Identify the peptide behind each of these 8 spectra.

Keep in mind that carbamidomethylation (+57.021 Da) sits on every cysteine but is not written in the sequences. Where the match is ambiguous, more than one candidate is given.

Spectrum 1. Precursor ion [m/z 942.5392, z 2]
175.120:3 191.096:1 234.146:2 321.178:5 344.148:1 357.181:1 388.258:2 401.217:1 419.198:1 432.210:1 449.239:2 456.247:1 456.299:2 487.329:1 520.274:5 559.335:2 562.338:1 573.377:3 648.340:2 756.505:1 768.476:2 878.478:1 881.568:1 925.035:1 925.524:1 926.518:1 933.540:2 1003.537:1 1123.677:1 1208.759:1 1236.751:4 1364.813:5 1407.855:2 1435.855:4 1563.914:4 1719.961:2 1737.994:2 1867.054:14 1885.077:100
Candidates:
1) KRLELQLNQLQAQSSK: 99%
Share of listed intensity explained: 27% | Order not fixed by the main ion series: R2-Q6, N8-Q9
Identified fragments: 234.146 y2; 321.178 y3; 449.239 y4; 520.274 y5; 648.340 y6; 1003.537 y9; 878.478 y15 2+; 768.476 b6; 881.568 b7; 1123.677 b9; 562.338 b9 2+; 1236.751 b10; 1364.813 b11; 1435.855 b12; 1563.914 b13; 1737.994 b15; 432.210 y4-NH3; 1719.961 b15-H2O; 1208.759 a10; 1407.855 a12; 933.540 precursor-H2O 2+

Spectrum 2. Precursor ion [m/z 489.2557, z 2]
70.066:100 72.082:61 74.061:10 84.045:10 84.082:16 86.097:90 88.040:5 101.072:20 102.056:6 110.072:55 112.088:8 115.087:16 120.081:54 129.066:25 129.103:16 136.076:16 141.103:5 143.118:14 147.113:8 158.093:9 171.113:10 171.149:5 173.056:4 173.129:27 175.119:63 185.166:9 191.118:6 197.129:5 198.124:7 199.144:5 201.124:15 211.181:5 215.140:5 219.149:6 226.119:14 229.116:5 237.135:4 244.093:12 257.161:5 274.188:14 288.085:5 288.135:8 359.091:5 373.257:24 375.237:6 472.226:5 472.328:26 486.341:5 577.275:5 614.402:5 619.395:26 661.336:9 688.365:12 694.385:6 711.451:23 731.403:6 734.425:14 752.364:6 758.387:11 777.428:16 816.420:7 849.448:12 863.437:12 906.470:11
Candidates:
1) AGDDFVVVR: 99%
Share of listed intensity explained: 38% | Order not fixed by the main ion series: none
Identified fragments: 175.119 y1; 274.188 y2; 373.257 y3; 472.328 y4; 619.395 y5; 734.425 y6; 849.448 y7; 906.470 y8; 129.066 b2; 244.093 b3; 158.093 y1-NH3; 257.161 y2-NH3; 101.072 a2; 288.085 int(GDD); 72.082 imm V; 88.040 imm D; 112.088 imm R-NH3; 120.081 imm F

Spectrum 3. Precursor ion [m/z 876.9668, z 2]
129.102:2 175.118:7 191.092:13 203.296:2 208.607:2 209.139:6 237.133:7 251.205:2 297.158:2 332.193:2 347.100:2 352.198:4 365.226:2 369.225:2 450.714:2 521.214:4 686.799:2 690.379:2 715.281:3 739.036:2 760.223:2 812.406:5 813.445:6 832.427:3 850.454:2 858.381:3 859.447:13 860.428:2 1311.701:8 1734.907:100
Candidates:
1) QPAQPPQRPQQQPPR: 90%
Share of listed intensity explained: 12% | Order not fixed by the main ion series: Q1-A3, Q4-R8, P9-Q12
Identified fragments: 175.118 y1; 369.225 y3; 850.454 y7; 297.158 b3; 352.198 y3-NH3; 1311.701 y11-NH3

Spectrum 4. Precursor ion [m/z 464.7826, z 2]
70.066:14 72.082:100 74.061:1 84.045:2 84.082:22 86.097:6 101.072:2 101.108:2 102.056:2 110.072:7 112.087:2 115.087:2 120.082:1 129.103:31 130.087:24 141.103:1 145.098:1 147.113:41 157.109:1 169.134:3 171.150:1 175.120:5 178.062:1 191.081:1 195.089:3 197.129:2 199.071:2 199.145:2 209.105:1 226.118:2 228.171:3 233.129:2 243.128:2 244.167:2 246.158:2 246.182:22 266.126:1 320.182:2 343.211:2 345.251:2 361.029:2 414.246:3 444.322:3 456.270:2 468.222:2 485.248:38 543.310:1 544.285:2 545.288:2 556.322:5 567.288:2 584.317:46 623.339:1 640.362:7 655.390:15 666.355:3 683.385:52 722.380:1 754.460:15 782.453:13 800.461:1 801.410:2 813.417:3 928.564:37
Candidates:
1) RVNDVVVK: 98%
Share of listed intensity explained: 84% | Order not fixed by the main ion series: R1-D4
Identified fragments: 147.113 y1; 246.182 y2; 345.251 y3; 444.322 y4; 485.248 b4; 243.128 b4 2+; 584.317 b5; 683.385 b6; 782.453 b7; 129.103 y1-H2O; 130.087 y1-NH3; 228.171 y2-H2O; 468.222 b4-NH3; 567.288 b5-NH3; 666.355 b6-NH3; 556.322 a5; 655.390 a6; 754.460 a7; 456.270 precursor-NH3 2+; 928.564 precursor; 171.150 int(VV-CO); 199.145 int(VV); 72.082 imm V; 84.082 imm K-NH3; 101.108 imm K; 112.087 imm R-NH3

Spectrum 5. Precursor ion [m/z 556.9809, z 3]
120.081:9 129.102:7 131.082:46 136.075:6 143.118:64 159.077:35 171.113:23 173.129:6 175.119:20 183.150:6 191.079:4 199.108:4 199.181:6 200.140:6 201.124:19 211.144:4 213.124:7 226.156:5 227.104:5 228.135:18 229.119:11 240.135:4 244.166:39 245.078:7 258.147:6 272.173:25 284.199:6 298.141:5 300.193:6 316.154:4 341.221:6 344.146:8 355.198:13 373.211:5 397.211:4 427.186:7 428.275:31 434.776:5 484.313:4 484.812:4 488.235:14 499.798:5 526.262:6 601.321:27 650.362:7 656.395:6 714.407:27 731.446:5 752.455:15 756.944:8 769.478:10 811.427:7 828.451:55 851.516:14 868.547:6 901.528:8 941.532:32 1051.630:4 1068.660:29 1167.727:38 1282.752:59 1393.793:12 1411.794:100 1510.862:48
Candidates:
1) SAVEDVTVVILDRPR: 99%
Share of listed intensity explained: 65% | Order not fixed by the main ion series: S1-A2, L11-D12
Identified fragments: 175.119 y1; 272.173 y2; 428.275 y3; 656.395 y5; 769.478 y6; 868.547 y7; 434.776 y7 2+; 484.313 y8 2+; 1068.660 y9; 1167.727 y10; 1282.752 y11; 1411.794 y12; 1510.862 y13; 159.077 b2; 258.147 b3; 752.455 y6-NH3; 851.516 y7-NH3; 1051.630 y9-NH3; 1393.793 y12-H2O; 240.135 b3-H2O; 131.082 a2; 143.118 int(AV-CO); 171.113 int(AV); 173.129 int(VT-CO); 201.124 int(VT); 229.119 int(VE); 245.078 int(ED); 298.141 int(DVT-H2O); 300.193 int(VTV); 316.154 int(DVT); 344.146 int(VED); 484.812 y8 2+ isotope

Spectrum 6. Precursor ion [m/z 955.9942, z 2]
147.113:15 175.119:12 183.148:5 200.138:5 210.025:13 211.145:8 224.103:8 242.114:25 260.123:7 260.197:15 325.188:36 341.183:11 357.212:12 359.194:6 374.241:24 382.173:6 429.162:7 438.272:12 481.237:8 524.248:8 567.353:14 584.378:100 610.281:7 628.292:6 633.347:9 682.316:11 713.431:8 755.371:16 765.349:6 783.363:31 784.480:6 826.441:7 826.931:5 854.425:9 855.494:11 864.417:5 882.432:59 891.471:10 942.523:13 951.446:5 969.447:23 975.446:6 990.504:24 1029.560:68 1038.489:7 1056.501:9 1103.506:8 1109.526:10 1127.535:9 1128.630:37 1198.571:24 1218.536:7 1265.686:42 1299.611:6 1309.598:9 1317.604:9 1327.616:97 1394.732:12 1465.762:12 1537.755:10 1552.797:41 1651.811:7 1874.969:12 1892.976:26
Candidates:
1) GTTVSAEHVSSAAEPLNLK: 99%
Share of listed intensity explained: 78% | Order not fixed by the main ion series: G1-T3, P15-L16
Identified fragments: 147.113 y1; 260.197 y2; 374.241 y3; 584.378 y5; 855.494 y8; 942.523 y9; 1029.560 y10; 1128.630 y11; 1265.686 y12; 633.347 y12 2+; 1394.732 y13; 1465.762 y14; 1552.797 y15; 826.441 y16 2+; 260.123 b3; 359.194 b4; 783.363 b8; 882.432 b9; 1056.501 b11; 1127.535 b12; 1198.571 b13; 1327.616 b14; 1537.755 b16; 1651.811 b17; 357.212 y3-NH3; 567.353 y5-NH3; 242.114 b3-H2O; 341.183 b4-H2O; 628.292 b7-H2O; 765.349 b8-H2O; 864.417 b9-H2O; 951.446 b10-H2O; 1038.489 b11-H2O; 1109.526 b12-H2O; 1309.598 b14-H2O; 755.371 a8; 183.148 int(PL-CO); 211.145 int(PL); 325.188 int(PLN); 438.272 int(PLNL)

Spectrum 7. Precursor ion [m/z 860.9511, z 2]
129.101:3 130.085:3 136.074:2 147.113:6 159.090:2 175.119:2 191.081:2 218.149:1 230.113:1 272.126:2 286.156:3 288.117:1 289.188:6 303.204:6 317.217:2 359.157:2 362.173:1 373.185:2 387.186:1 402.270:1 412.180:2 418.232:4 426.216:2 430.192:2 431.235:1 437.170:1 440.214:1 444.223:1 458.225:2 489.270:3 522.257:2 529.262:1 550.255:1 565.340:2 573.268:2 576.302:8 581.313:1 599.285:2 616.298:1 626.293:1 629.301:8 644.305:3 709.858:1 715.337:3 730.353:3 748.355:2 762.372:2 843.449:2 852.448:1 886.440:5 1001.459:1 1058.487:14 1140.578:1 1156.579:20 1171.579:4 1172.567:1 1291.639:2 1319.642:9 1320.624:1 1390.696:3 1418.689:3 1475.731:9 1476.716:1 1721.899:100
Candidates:
1) STVHRPSYLDYVGVK: 90%
Share of listed intensity explained: 23% | Order not fixed by the main ion series: S1-R5, P6-D10
Identified fragments: 147.113 y1; 303.204 y3; 402.270 y4; 565.340 y5; 581.313 b5; 1156.579 b10; 1319.642 b11; 709.858 b12 2+; 1475.731 b13; 129.101 y1-H2O; 130.085 y1-NH3; 1291.639 a11; 852.448 precursor-NH3 2+; 136.074 imm Y

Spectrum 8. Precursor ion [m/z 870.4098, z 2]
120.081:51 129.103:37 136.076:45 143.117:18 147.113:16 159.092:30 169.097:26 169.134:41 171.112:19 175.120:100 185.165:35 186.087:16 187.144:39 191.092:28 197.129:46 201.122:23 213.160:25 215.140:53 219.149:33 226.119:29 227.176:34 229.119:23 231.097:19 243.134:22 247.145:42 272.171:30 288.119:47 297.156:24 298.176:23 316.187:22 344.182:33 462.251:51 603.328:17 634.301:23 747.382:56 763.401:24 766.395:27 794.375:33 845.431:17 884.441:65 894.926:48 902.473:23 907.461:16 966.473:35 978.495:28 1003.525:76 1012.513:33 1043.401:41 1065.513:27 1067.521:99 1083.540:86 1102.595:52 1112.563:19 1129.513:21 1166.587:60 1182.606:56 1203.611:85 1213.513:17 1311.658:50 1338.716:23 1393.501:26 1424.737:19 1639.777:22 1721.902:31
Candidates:
1) GSGEGWVTAEYAM(+15.99)LPR: 90%
Share of listed intensity explained: 25% | Order not fixed by the main ion series: G1-W6, A9-E10, A12-L14
Identified fragments: 175.120 y1; 272.171 y2; 603.328 y5; 766.395 y6; 966.473 y8; 1067.521 y9; 1166.587 y10; 902.473 y8-CH4SO; 1003.525 y9-CH4SO; 1102.595 y10-CH4SO; 136.076 imm Y; 159.092 imm W

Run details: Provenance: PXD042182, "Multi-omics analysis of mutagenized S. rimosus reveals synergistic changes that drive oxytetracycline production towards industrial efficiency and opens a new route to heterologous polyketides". Taxon: Streptomyces rimosus subsp. rimosus. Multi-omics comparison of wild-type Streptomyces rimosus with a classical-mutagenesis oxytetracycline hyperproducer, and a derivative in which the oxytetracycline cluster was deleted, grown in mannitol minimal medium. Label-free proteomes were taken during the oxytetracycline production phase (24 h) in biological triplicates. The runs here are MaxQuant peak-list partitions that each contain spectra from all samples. The protease here was trypsin. The mass spectrometer was Q Exactive HF. The software merged each recognised isotope cluster into one peak at charge 1.